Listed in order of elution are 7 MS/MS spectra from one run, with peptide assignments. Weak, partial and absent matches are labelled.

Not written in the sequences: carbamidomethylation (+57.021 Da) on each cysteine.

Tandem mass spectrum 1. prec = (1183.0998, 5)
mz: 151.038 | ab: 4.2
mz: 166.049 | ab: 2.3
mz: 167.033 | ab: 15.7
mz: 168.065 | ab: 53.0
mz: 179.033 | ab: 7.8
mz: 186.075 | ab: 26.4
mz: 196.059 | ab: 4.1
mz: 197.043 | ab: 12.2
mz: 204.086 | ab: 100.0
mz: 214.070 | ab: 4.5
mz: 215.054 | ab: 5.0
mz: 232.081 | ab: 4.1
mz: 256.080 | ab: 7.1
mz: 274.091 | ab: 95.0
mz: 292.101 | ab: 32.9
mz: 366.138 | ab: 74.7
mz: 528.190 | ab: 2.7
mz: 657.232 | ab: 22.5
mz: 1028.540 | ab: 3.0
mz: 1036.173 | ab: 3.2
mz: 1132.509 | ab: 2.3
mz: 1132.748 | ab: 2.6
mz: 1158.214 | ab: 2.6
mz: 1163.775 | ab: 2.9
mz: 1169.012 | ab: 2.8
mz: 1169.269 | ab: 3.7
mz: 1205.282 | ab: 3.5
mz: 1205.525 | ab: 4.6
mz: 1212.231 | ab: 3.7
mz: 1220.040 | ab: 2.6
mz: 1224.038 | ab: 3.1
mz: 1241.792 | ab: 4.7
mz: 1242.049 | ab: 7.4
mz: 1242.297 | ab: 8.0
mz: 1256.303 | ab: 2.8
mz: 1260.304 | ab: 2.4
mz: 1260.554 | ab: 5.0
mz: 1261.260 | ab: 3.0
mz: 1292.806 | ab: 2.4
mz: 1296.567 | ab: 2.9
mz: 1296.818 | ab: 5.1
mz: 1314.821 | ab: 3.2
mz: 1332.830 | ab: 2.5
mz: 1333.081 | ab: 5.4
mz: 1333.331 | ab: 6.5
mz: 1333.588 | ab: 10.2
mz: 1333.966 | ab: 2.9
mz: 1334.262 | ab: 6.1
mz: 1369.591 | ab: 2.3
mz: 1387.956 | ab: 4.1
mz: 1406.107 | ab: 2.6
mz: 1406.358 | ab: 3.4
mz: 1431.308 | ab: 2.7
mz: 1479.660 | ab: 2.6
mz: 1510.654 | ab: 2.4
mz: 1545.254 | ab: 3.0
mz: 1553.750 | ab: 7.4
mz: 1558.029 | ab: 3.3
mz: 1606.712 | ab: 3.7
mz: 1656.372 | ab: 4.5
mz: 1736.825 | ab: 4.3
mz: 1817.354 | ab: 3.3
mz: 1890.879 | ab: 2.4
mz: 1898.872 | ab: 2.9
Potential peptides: not identified

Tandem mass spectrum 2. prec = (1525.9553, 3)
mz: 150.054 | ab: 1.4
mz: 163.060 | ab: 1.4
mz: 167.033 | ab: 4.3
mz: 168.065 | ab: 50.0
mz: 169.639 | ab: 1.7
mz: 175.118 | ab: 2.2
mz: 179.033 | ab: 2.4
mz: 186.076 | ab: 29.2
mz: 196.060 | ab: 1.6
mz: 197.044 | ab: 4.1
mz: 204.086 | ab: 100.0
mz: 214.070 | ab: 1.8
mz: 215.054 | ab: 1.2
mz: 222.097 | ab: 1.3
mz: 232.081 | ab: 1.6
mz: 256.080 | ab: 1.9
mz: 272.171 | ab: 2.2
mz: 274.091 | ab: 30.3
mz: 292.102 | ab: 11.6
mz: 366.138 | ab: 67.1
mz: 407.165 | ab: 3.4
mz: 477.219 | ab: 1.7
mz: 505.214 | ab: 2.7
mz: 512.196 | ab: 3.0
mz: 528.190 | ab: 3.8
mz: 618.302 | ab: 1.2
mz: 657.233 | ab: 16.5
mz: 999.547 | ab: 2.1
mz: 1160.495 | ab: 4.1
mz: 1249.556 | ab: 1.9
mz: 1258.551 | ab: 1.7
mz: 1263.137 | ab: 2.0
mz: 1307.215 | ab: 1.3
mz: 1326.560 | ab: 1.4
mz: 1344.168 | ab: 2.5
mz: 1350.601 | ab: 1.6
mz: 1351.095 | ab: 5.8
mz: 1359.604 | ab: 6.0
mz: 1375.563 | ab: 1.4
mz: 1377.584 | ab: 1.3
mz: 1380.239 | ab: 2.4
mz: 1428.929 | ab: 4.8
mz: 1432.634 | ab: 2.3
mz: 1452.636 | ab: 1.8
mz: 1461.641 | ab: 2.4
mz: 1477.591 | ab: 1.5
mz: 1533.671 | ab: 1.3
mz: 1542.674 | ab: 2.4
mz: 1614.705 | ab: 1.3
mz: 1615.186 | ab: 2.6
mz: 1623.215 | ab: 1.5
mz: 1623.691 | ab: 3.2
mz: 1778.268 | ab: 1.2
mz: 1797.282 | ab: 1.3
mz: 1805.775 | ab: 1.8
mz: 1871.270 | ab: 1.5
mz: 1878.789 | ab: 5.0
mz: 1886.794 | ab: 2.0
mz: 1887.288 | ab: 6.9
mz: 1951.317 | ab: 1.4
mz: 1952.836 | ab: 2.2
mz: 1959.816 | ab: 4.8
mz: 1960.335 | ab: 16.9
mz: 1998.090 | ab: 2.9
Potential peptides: none found

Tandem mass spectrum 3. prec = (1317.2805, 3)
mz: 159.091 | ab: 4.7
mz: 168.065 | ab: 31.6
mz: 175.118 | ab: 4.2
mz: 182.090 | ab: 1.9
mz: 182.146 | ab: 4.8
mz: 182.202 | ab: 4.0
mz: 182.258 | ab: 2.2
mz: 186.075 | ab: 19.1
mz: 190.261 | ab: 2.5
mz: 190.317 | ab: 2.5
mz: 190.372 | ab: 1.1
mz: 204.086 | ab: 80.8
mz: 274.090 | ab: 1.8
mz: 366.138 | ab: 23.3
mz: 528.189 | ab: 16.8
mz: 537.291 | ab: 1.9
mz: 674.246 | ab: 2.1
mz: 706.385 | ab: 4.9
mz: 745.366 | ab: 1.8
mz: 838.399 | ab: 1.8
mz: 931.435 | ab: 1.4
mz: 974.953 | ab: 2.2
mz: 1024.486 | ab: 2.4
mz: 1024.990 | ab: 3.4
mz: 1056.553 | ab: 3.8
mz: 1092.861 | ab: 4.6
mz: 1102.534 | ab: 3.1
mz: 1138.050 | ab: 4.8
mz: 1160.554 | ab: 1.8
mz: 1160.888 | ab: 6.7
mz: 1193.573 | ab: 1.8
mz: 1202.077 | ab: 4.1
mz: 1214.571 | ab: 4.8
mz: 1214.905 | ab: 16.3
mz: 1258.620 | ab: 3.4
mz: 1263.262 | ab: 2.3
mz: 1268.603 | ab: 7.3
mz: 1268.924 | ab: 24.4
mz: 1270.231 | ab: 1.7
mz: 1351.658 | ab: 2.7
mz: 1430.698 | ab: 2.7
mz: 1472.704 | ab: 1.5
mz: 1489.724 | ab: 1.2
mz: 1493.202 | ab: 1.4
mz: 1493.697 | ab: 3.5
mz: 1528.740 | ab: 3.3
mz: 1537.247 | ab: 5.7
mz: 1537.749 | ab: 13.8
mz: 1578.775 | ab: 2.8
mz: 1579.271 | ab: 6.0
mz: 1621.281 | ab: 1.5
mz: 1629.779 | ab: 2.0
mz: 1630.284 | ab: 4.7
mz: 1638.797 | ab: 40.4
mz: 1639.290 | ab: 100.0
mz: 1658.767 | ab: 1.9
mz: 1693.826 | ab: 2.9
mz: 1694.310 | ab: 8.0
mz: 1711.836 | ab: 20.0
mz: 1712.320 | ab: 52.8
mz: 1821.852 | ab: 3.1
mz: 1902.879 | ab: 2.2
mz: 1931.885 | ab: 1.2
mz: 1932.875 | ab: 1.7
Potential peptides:
1) VN(HexNAc2Hex2Fuc1)GTWLQAGVVSWGEGCAQPNRPGIYTR 90%
Assigned peaks: 1639.290 Y1++ iso1 | 204.086 ox HexNAc | 1638.797 Y1++ | 168.065 ox HexNAc-2H2O | 366.138 ox HexHexNAc | 186.075 ox HexNAc-H2O | 528.189 ox Hex2HexNAc | 1214.905 Y3+++ iso1 | 1537.749 Y0++ iso1 | 1160.888 Y2+++ iso1 | 1537.247 Y0++ | 706.385 y6 | 1138.050 y21++ | 1214.571 Y3+++ | 159.091 Imm-W | 1092.861 Y1+++ | 175.118 y1 | 1202.077 y22++ | 1056.553 y9-NH3 | 1024.990 y18++ iso1 | 1258.620 y23++ | 1102.534 y20++ | 1430.698 y26++ | 1351.658 y24++ | 1024.486 y18++ | 974.953 y17++ | 537.291 y9++ | 1658.767 y15-NH3 | 1160.554 Y2+++ | 838.399 y15++ | 1193.573 y22-NH3++ | 745.366 y13++ | 1932.875 y17-NH3 iso1 | 1472.704 y13-NH3 | 931.435 y16++ | 1931.885 y17-NH3 | 1489.724 y13

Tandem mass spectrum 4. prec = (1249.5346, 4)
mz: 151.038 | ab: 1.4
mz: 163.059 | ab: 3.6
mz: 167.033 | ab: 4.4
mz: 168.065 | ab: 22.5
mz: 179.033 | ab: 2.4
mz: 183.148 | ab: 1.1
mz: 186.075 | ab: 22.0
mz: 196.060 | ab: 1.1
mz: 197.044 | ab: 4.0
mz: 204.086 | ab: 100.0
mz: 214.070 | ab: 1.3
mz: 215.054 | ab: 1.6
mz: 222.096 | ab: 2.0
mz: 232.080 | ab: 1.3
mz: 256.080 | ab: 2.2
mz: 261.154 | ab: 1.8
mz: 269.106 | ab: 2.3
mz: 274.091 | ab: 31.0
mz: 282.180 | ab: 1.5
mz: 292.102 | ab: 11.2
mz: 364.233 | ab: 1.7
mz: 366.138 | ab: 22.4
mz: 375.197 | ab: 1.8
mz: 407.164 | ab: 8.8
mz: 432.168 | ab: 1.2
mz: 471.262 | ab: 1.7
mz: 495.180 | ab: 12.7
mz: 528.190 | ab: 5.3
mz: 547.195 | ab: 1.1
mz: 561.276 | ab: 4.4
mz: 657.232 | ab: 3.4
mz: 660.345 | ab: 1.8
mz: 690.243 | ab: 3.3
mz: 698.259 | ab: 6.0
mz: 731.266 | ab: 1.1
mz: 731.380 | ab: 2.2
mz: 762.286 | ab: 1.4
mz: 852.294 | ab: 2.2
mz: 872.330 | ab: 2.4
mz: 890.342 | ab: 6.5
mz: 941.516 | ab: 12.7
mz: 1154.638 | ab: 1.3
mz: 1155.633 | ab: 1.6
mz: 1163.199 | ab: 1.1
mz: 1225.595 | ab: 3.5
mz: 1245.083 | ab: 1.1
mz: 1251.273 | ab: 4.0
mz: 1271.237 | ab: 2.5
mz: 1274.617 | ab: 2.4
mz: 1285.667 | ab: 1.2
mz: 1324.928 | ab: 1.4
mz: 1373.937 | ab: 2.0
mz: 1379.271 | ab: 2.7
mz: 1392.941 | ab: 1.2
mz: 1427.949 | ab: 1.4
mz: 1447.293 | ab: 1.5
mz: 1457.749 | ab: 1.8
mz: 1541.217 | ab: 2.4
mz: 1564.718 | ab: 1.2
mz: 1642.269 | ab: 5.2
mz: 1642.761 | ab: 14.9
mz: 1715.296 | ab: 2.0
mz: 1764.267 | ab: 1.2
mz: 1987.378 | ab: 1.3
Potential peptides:
1) MHYDQSQPPYYNVTAMNVPIAVWNGGK with an N-glycan of about 1915 Da, composition not settled 90%
Assigned peaks: 204.086 ox HexNAc | 168.065 ox HexNAc-2H2O | 366.138 ox HexHexNAc | 186.075 ox HexNAc-H2O | 1642.761 Y1++ iso1 | 941.516 y9 | 890.342 b7 | 528.190 ox Hex2HexNAc | 1642.269 Y1++ | 561.276 y5 | 872.330 b7-H2O | 269.106 b2 | 731.380 y7 | 1715.296 Y1+Fuc++ | 375.197 y4 | 1457.749 y14 | 660.345 y6 | 261.154 y3 | 471.262 y9++ | 282.180 internal PIA | 762.286 b6 | 1324.928 Y5+++ | 1285.667 y12 | 432.168 b3 | 547.195 b4

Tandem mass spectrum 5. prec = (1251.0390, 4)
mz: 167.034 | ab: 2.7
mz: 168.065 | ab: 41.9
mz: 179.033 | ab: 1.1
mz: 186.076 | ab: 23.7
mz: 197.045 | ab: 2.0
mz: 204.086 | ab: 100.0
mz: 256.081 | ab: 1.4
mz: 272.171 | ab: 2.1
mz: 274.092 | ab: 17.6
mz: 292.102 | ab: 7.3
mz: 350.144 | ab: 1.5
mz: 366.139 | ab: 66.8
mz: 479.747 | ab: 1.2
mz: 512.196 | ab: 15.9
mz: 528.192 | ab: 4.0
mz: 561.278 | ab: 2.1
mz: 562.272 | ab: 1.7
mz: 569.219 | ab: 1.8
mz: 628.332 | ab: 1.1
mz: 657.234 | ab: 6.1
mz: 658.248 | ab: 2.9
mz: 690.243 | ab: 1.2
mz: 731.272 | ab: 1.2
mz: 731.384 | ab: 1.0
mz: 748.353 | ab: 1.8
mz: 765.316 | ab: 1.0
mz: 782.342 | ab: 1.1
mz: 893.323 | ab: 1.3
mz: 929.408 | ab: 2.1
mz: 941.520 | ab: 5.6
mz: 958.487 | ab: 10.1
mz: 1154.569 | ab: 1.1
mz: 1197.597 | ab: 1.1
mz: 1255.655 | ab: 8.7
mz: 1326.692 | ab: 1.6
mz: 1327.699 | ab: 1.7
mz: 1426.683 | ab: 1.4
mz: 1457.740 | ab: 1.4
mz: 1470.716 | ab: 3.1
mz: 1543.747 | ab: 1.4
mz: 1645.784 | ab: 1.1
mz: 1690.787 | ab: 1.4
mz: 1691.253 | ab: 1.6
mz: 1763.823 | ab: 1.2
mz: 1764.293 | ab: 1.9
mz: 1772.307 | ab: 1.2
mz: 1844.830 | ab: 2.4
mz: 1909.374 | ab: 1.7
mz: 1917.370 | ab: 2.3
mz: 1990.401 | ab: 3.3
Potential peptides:
1) NPNNDQVFPN(HexNAc5Hex5Fuc1NeuAc1)GTLAPSIPIWGGSWR with an M+1 precursor 90%
Assigned peaks: 204.086 ox HexNAc | 366.139 ox HexHexNAc | 168.065 ox HexNAc-2H2O | 186.076 ox HexNAc-H2O | 274.092 ox NeuAc-H2O | 512.196 ox HexHexNAcFuc | 958.487 y8 | 1255.655 y11 | 292.102 ox NeuAc | 657.234 ox HexHexNAcNeuAc | 528.192 ox Hex2HexNAc | 1470.716 Y1++ | 929.408 b8 | 748.353 y6 | 1327.699 y12 iso1 | 562.272 y5 | 1326.692 y12 | 1543.747 Y1+Fuc++ | 479.747 y8++ | 628.332 y11++ | 1197.597 y22-H2O++ | 782.342 b7 | 765.316 b7-NH3

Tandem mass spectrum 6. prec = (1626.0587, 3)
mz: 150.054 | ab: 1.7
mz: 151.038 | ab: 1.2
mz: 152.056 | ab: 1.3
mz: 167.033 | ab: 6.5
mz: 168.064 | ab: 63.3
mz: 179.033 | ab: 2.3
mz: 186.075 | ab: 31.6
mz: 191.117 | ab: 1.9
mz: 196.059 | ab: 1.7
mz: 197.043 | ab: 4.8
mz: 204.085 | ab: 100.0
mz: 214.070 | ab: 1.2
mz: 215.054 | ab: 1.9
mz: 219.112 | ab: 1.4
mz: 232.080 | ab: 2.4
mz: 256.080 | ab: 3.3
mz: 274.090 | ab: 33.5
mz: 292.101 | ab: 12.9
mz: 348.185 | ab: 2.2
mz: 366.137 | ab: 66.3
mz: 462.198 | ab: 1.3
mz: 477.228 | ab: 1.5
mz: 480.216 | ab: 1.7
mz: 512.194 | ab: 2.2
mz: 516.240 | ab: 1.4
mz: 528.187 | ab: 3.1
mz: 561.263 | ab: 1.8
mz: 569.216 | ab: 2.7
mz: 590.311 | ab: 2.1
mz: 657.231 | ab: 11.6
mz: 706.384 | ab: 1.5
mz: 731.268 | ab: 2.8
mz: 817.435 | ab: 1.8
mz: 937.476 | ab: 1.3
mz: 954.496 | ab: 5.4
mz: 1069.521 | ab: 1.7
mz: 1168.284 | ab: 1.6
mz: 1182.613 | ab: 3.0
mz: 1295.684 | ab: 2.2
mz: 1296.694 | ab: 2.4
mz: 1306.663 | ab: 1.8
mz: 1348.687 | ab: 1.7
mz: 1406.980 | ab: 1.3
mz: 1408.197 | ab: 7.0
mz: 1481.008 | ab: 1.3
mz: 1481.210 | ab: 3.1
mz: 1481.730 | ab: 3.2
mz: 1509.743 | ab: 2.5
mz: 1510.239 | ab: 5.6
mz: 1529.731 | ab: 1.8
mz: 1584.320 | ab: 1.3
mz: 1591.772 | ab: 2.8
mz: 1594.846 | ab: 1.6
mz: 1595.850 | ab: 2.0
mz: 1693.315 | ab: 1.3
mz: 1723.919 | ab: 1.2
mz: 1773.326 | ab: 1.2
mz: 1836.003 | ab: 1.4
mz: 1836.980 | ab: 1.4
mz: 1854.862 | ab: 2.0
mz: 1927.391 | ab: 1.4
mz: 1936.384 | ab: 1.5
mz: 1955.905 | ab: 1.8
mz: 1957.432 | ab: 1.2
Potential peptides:
1) AFEN(HexNAc5Hex5Fuc1NeuAc1)VTDLQWLILDHNLLENSK with an M+1 precursor 90%
Assigned peaks: 204.085 ox HexNAc | 366.137 ox HexHexNAc | 168.064 ox HexNAc-2H2O | 274.090 ox NeuAc-H2O | 186.075 ox HexNAc-H2O | 292.101 ox NeuAc | 657.231 ox HexHexNAcNeuAc | 1408.197 Y1++ | 1510.239 Y2++ iso1 | 954.496 y8 | 528.187 ox Hex2HexNAc | 1182.613 y10 | 1509.743 Y2++ | 1296.694 y11 iso1 | 348.185 y3 | 1295.684 y11 | 512.194 ox HexHexNAcFuc | 590.311 y5 | 1595.850 y13 iso1 | 191.117 a2 | 817.435 y7 | 561.263 b5 | 1306.663 Y0++ | 1069.521 y9 | 480.216 internal LDHN | 1594.846 y13 | 477.228 y4 | 219.112 b2 | 1836.003 y15 | 462.198 b4 | 937.476 y8-NH3

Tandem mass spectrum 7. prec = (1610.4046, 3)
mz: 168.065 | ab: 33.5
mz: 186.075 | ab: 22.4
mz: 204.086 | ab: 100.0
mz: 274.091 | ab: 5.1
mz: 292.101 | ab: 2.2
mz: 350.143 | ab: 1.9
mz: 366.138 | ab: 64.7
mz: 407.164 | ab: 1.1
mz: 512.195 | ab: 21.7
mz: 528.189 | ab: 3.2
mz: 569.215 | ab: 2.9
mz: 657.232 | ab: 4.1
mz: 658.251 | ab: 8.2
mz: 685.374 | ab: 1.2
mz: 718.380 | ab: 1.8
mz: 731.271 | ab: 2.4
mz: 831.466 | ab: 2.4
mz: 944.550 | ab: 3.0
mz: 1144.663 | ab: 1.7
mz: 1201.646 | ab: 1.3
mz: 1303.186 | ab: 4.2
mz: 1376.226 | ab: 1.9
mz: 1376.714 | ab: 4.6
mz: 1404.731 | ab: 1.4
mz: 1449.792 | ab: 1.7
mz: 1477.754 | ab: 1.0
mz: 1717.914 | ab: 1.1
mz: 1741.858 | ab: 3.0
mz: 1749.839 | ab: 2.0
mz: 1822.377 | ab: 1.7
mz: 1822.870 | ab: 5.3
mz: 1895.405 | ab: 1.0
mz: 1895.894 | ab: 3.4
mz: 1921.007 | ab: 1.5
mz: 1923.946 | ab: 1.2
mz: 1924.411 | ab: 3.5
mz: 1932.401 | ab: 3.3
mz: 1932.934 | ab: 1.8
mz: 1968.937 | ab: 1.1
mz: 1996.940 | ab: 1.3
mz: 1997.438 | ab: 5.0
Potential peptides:
1) LSLLEEPGN(HexNAc5Hex6Fuc1NeuAc1)GTFTVILNQLTSR with an M+2 precursor 90%
Assigned peaks: 204.086 ox HexNAc | 366.138 ox HexHexNAc | 168.065 ox HexNAc-2H2O | 186.075 ox HexNAc-H2O | 512.195 ox HexHexNAcFuc | 274.091 ox NeuAc-H2O | 1303.186 Y1++ | 657.232 ox HexHexNAcNeuAc | 528.189 ox Hex2HexNAc | 944.550 y8 | 831.466 y7 | 292.101 ox NeuAc | 718.380 y6 | 1144.663 y10 | 1449.792 y13 | 1404.731 Y2++ | 1201.646 Y0++ | 685.374 b6 | 1717.914 y16 | 1477.754 Y2+Fuc++

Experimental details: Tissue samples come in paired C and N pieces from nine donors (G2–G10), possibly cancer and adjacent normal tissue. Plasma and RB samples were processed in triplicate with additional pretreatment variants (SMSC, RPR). Proteins were digested with trypsin. Which fragmentation method? HCD.